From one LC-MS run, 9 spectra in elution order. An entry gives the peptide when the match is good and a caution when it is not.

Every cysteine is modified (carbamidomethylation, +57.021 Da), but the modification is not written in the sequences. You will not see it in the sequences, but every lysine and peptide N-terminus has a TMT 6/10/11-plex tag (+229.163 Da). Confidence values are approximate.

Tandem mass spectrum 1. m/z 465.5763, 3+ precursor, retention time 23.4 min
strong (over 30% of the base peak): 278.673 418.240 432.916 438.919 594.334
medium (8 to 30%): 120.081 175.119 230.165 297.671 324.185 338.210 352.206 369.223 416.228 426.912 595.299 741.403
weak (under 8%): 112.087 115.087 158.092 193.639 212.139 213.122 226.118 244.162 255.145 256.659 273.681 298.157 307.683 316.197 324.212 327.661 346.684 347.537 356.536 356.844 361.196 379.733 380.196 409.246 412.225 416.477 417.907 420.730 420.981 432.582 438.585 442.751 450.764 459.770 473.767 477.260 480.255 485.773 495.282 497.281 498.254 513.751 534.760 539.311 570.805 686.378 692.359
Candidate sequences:
- RTS(ph)FPQPPR	fairly high, 95%
Peak annotations: R-NH3 immonium (112.087) | F immonium (120.081) | y1-NH3 (158.092) | y1 (175.119) | b1^2 (193.639) | int PQ (226.118) | b2^2 (244.162) | y2-NH3 (255.145) | b3-H3PO4^2 (278.673) | y5^2 (297.671) | b3^2 (327.661) | b4-H3PO4^2 (352.206) | y3 (369.223) | prec-H3PO4^3 (432.916) | y4-NH3 (480.255) | y4 (497.281) | b6^2 (513.751) | y5 (594.334) | y6 (741.403)

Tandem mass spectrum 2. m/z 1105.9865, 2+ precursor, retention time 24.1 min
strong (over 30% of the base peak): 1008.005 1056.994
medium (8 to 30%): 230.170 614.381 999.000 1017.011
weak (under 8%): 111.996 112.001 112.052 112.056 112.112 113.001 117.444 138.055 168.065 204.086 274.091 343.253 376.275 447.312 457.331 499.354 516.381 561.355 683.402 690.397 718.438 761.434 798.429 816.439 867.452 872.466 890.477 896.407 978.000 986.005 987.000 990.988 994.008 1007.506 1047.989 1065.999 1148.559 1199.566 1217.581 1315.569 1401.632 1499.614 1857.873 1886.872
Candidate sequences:
- LRDS(ph)DS(ph)EEEAENAK	high, 99%
Peak annotations: whole tag (230.170) | b1 (343.253) | y1 (376.275) | y2 (447.312) | b2 (499.354) | y3 (561.355) | b3 (614.381) | b4-H3PO4 (683.402) | y4 (690.397) | y5 (761.434) | b5-H3PO4 (798.429) | y6-H2O (872.466) | y6 (890.477) | b5 (896.407) | prec-H3PO4^2 (1056.994) | y8 (1148.559) | y9-H3PO4 (1217.581) | y9 (1315.569) | y11-H3PO4 (1499.614)

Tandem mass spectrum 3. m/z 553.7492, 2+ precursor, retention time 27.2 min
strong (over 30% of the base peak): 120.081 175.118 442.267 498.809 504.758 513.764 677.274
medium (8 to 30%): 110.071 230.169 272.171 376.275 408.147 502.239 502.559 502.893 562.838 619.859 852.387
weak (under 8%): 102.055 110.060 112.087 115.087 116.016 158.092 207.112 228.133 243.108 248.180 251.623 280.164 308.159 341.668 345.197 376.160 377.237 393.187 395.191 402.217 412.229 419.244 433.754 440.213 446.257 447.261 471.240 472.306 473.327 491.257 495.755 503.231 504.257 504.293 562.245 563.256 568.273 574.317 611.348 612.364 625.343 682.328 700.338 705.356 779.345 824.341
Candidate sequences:
- FS(ph)AGMER	high, 99%
Peak annotations: E immonium (102.055) | R-NH3 immonium (112.087) | F immonium (120.081) | y1-NH3 (158.092) | y1 (175.118) | whole tag (230.169) | b1 (377.237) | b2-H3PO4 (446.257) | prec-H3PO4^2 (504.758) | y5 (563.256) | b4-H3PO4 (574.317) | b5-H3PO4 (705.356)

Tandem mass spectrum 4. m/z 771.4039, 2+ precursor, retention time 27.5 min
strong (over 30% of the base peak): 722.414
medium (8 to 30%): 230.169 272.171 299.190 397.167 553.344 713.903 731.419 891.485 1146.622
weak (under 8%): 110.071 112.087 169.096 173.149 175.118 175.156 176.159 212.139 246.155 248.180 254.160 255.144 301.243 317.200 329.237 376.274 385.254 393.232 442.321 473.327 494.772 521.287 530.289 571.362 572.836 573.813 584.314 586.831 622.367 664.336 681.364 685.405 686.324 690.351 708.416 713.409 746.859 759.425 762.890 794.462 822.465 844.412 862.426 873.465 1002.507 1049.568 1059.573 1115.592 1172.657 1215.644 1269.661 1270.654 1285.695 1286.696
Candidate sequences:
- VLENHS(ph)PAIPR	high, 99%
Peak annotations: H immonium (110.071) | R-NH3 immonium (112.087) | int PA (169.096) | y1 (175.118) | whole tag (230.169) | y2-H2O (254.160) | y2-NH3 (255.144) | y2 (272.171) | a1 (301.243) | b1 (329.237) | y3 (385.254) | b2 (442.321) | b7-H3PO4^2 (494.772) | b8-H3PO4^2 (530.289) | y5 (553.344) | b3 (571.362) | b9-H3PO4^2 (586.831) | y6-H3PO4 (622.367) | b4 (685.405) | prec-H3PO4^2 (722.414) | y7-H3PO4 (759.425) | prec-NH3^2 (762.890) | b5 (822.465) | y8-H3PO4 (873.465) | b6-H3PO4 (891.485) | y9-H3PO4 (1002.507) | b8-H3PO4 (1059.573) | y10-H3PO4 (1115.592) | b9-H3PO4 (1172.657)

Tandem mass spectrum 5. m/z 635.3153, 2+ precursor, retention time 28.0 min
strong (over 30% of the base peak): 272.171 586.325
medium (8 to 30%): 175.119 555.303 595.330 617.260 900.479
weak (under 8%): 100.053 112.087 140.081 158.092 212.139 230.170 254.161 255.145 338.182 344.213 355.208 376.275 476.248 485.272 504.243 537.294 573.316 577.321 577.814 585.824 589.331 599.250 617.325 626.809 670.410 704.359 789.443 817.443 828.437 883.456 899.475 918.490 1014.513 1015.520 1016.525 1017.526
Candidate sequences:
- NCISLT(ph)PR	high, 99%
Peak annotations: R-NH3 immonium (112.087) | y1-NH3 (158.092) | y1 (175.119) | whole tag (230.170) | y2-H2O (254.161) | y2-NH3 (255.145) | y2 (272.171) | b1 (344.213) | y3-H3PO4 (355.208) | a2 (476.248) | b2 (504.243) | prec-H3PO4^2 (586.325) | a3 (589.331) | b3 (617.325) | b4 (704.359) | a5 (789.443) | b5 (817.443) | y7-H3PO4 (828.437) | b6-H3PO4 (900.479)

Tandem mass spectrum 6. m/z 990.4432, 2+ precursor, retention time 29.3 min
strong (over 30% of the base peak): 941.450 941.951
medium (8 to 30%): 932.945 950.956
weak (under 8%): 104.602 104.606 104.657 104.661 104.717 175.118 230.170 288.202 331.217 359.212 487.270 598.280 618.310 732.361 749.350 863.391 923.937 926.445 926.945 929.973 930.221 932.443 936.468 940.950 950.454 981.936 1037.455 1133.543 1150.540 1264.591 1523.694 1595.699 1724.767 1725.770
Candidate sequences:
- EQMMNSSIS(ph)SGSGSLR	very low, 25%
- EQMMNSSISSGSGS(ph)LR	very low, 25%
- EQMMNSSISS(ph)GSGSLR	very low, 25%
- EQMMNSSISSGS(ph)GSLR	very low, 20%
Same sequence; the site is what is uncertain.
Peak annotations, taking the likeliest candidate: y1 (175.118) | whole tag (230.170) | y2 (288.202) | a1 (331.217) | b1 (359.212) | b2 (487.270) | b3 (618.310) | y8-H3PO4 (732.361) | b4 (749.350) | b5 (863.391) | prec-H3PO4^2 (941.450) | prec-H3PO4^2 iso1 (941.951) | b7 (1037.455) | y12-H3PO4 (1133.543) | b8 (1150.540) | y13-H3PO4 (1264.591) | y15-H3PO4 (1523.694)

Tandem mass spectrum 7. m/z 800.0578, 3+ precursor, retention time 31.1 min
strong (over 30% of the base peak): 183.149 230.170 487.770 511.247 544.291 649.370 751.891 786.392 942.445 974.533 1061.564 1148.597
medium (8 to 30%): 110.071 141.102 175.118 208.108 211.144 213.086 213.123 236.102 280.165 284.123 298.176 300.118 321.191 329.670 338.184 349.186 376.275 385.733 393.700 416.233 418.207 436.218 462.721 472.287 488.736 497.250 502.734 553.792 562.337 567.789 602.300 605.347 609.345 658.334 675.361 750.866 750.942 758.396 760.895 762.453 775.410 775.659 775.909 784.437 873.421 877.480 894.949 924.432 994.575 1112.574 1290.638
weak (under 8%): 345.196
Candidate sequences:
- DAQNQSS(ph)PLSSPDISKAD	high, 98%
Peak annotations: int PL-CO (183.149) | int PL (211.144) | int PD (213.086) | whole tag (230.170) | int PLS-H2O (280.165) | int PLS (298.176) | int SPD (300.118) | b1 (345.196) | b2 (416.233) | y7^2 (487.770) | b3 (544.291) | y3 (562.337) | y4 (649.370) | b4 (658.334) | a5 (758.396) | y5 (762.453) | b5 (786.392) | b6 (873.421) | y6 (877.480) | b7-H3PO4 (942.445) | y7 (974.533) | y8 (1061.564) | y9 (1148.597)

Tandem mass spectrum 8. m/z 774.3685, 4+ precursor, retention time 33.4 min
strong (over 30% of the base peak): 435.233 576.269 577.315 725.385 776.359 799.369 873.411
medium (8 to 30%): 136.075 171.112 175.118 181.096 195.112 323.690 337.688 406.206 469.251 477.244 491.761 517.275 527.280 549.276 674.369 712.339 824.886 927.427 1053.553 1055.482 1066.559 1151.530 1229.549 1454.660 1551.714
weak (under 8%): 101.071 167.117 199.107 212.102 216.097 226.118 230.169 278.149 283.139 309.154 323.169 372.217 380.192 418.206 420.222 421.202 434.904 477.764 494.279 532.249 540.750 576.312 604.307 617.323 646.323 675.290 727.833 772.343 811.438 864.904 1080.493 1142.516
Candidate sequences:
- TYT(ph)PPPNAPTPPPPQSSQQSYNPYR	fairly high, 95%
Peak annotations: Q immonium (101.071) | Y immonium (136.075) | int PP-CO (167.117) | int PT-CO (171.112) | y1 (175.118) | int PT-H2O (181.096) | int PP (195.112) | int PT (199.107) | int PN (212.102) | int QS (216.097) | int PQ (226.118) | whole tag (230.169) | int PNA (283.139) | int PPN (309.154) | int PPQ (323.169) | int PPNA (380.192) | int PPPN (406.206) | y3-NH3 (418.206) | int PPPQ (420.222) | y3 (435.233) | int PPPNA (477.244) | b2 (494.279) | int PPPPQ (517.275) | y4-NH3 (532.249) | y4 (549.276) | b3-H3PO4 (577.315) | int PPPPQS (604.307) | b4-H3PO4 (674.369) | b3 (675.290) | y5 (712.339) | y12^2 (727.833) | b4 (772.343) | y13^2 (776.359) | y6 (799.369) | y14^2 (824.886) | y15-NH3^2 (864.904) | y15^2 (873.411) | y7 (927.427) | b8-H3PO4 (1053.553) | y8 (1055.482) | b7 (1080.493) | y9 (1142.516) | b8 (1151.530) | y10 (1229.549) | y12 (1454.660) | y13 (1551.714)

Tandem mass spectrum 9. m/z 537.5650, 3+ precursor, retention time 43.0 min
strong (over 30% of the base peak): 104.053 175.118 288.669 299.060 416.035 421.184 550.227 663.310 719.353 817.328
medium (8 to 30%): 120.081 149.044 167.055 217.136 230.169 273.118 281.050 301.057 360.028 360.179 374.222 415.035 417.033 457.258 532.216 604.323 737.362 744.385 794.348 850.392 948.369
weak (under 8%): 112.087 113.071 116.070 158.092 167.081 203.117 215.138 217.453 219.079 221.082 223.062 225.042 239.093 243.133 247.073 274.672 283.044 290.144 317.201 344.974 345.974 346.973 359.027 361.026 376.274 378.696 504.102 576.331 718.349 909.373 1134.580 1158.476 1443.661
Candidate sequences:
- SGT(ph)FDMLEMDR	high, 99%
Peak annotations: M immonium (104.053) | R-NH3 immonium (112.087) | F immonium (120.081) | y1-NH3 (158.092) | y1 (175.118) | int LE-CO (215.138) | int DM-CO (219.079) | whole tag (230.169) | int LE (243.133) | int DM (247.073) | y2-NH3 (273.118) | y2 (290.144) | b1 (317.201) | b2 (374.222) | y3 (421.184) | b3-H3PO4 (457.258) | y4-H2O (532.216) | y4 (550.227) | b4-H3PO4 (604.323) | y5 (663.310) | b5-H3PO4 (719.353) | y6 (794.348) | b5 (817.328) | b6-H3PO4 (850.392) | y7 (909.373) | b6 (948.369)

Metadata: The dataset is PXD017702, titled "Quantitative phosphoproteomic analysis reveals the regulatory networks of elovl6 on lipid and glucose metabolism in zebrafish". Sample source (organism): Danio rerio. Recorded for this sample: material: liver; extract: IMAC phosphopeptide enrichment; tmt mix: wild type and elovl6 knockout livers. The proteins had been digested by trypsin. Acquisition details: instrument Q Exactive Plus, fragmentation HCD.